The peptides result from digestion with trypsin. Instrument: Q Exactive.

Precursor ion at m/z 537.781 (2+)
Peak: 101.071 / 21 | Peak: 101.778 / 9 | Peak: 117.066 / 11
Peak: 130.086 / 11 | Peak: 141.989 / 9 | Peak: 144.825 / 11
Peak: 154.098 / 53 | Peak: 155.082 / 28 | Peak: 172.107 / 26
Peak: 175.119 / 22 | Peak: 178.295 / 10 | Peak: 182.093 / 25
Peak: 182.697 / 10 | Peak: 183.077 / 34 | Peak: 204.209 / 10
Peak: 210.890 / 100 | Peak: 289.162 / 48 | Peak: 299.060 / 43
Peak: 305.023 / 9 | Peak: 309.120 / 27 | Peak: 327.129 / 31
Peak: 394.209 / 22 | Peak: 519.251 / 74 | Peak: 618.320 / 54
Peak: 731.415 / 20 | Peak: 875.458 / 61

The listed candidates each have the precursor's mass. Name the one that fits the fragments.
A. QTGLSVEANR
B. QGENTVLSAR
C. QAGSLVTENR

Option: C; peptide: QAGSLVTENR. In terms of matched b and y ions, the counts are 2 for A, 1 for B and 5 for C.

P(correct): 0.99
Peak identities: a1 (101.071); a2 (172.107); y1 (175.119); b2-H2O (182.093); b2-NH3 (183.077); y2 (289.162); b4-NH3 (327.129); y4 (519.251); y5 (618.320); y8 (875.458)